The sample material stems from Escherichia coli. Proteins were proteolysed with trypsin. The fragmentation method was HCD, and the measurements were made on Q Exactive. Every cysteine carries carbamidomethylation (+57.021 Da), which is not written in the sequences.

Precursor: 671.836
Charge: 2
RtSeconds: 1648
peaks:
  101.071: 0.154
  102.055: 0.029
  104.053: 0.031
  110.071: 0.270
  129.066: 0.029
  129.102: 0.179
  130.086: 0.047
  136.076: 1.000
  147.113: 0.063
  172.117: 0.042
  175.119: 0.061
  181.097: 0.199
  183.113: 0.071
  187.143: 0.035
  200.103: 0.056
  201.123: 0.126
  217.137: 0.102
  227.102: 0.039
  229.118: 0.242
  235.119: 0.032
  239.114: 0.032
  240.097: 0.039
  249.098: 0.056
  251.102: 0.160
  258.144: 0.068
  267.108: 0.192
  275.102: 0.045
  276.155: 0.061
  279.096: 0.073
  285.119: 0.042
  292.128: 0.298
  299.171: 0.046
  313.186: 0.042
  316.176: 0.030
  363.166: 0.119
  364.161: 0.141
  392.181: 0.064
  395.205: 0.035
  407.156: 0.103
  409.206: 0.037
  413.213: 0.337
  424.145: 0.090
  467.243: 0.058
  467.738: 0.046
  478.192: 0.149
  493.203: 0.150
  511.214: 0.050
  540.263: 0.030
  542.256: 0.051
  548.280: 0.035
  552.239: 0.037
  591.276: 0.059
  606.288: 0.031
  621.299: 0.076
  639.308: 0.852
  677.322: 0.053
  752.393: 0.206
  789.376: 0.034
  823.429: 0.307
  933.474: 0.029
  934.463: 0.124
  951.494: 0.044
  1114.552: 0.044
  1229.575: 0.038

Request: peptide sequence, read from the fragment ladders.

Given a precursor m/z of 671.836 and a charge of 2+, the neutral mass equals 1341.657 Da.

y series, read from the C-terminus, beginning at water plus a proton (19.018):
y1 147.113: +128.095 = K
y2 276.155: +129.042 = E
y3 413.213: +137.058 = H
y4 542.256: +129.043 = E
y5 639.308: +97.052 = P
y6 752.393: +113.085 = L/I
y7 823.429: +71.036 = A
y8 951.494: +128.065 = Q
y9 1114.552: +163.058 = Y
y10 1229.575: +115.023 = D
The gap from the last y ion to the whole peptide (MH+) is 113.09, which corresponds to L/I

b ions, from the N-terminus, starting at a proton (1.007):
b2 229.118: +228.111 = a gap consistent with D + L/I, or E + V, or M + P
b3 392.181: +163.063 = Y
b5 591.276: +199.095 = a gap consistent with A + Q

Record: peptide IDYQALPEHEK, matched; mass 1341.656 Da, calculated. The masses do not tell L from I, so that choice is not read from the ladders.

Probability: 99%
Assigned peaks: [(136.076, "imm(Y)"), (639.308, "y5+"), (413.213, "y3+"), (823.429, "y7+"), (292.128, "YQ internal"), (110.071, "imm(H)"), (229.118, "b2+"), (752.393, "y6+"), (267.108, "EH internal"), (129.102, "y1-H2O+"), (251.102, "DY-CO internal"), (101.071, "imm(Q)"), (493.203, "PEHE internal"), (478.192, "DYQA internal"), (364.161, "PEH internal"), (201.123, "a2+"), (934.463, "y8-NH3+"), (363.166, "YQA internal"), (407.156, "DYQ internal"), (621.299, "y5-H2O+"), (279.096, "DY internal"), (258.144, "y2-H2O+"), (392.181, "b3+"), (147.113, "y1+"), (276.155, "y2+"), (591.276, "b5+"), (467.243, "y8-H2O++"), (200.103, "QA internal"), (249.098, "EH-H2O internal"), (542.256, "y4+"), (130.086, "y1-NH3+"), (467.738, "y8-NH3++"), (951.494, "y8+"), (1114.552, "y9+"), (313.186, "QAL internal"), (227.102, "PE internal"), (1229.575, "y10+"), (395.205, "y3-H2O+"), (239.114, "EH-CO internal"), (606.288, "y10-H2O++"), (102.055, "imm(E)"), (933.474, "y8-H2O+")]